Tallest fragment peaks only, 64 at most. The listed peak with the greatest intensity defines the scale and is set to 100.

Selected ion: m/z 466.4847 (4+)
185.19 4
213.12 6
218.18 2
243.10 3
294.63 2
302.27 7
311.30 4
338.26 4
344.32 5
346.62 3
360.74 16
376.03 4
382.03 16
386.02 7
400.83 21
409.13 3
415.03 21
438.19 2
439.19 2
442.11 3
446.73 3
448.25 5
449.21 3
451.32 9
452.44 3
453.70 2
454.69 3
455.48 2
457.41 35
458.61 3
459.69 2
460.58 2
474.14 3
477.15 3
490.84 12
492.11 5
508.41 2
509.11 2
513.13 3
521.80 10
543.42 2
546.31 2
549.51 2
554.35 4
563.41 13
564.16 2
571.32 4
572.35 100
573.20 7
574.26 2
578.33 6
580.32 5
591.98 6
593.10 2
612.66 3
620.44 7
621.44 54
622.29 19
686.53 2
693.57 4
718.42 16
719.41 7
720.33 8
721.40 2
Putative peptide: KDFTEVYDKLFSGDAK
P(correct): 99%
Molecular formula: C85H127N19O28; Precursor error: -0.1 ppm; Cleavages seen: 3 of 15; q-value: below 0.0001; Species: Magallana gigas; Observed mass: 1861.910 Da
Interpreted peaks:
185.19 4 unassigned
213.12 6 unassigned
218.18 2 unassigned
243.10 3 unassigned
294.63 2 unassigned
302.27 7 unassigned
311.30 4 unassigned
338.26 4 unassigned
344.32 5 unassigned
346.62 3 unassigned
360.74 16 b6^2+
376.03 4 unassigned
382.03 16 y10^3+
386.02 7 unassigned
400.83 21 unassigned
409.13 3 unassigned
415.03 21 y11^3+
438.19 2 unassigned
439.19 2 unassigned
442.11 3 unassigned
446.73 3 unassigned
448.25 5 unassigned
449.21 3 unassigned
451.32 9 unassigned
452.44 3 unassigned
453.70 2 unassigned
454.69 3 unassigned
455.48 2 unassigned
457.41 35 unassigned
458.61 3 unassigned
459.69 2 unassigned
460.58 2 unassigned
474.14 3 unassigned
477.15 3 y5
490.84 12 y9^2+ or b8-H2O^2+
492.11 5 unassigned
508.41 2 unassigned
509.11 2 unassigned
513.13 3 unassigned
521.80 10 unassigned
543.42 2 unassigned
546.31 2 unassigned
549.51 2 unassigned
554.35 4 unassigned
563.41 13 y10-H2O^2+ or b9^2+
564.16 2 unassigned
571.32 4 unassigned
572.35 100 y10^2+
573.20 7 unassigned
574.26 2 unassigned
578.33 6 unassigned
580.32 5 unassigned
591.98 6 unassigned
593.10 2 unassigned
612.66 3 unassigned
620.44 7 unassigned
621.44 54 b5
622.29 19 b5 isotope
686.53 2 unassigned
693.57 4 unassigned
718.42 16 unassigned
719.41 7 unassigned
720.33 8 b6
721.40 2 b6 isotope

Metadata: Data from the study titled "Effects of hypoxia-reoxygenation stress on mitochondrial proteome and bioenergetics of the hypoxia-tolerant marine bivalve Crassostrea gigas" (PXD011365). The sample was sourced from Magallana gigas. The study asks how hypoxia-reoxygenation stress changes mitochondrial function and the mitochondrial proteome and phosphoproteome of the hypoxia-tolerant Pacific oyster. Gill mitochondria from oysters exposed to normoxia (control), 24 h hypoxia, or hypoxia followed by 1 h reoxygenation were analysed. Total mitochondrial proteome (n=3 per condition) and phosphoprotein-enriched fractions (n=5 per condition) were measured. Sample conditions: material: gill mitochondria; extract: phosphoprotein-enriched mitochondrial proteins. Enzymatic digestion was performed using trypsin. Low-resolution MS/MS; allow 0.5 m/z on fragment masses.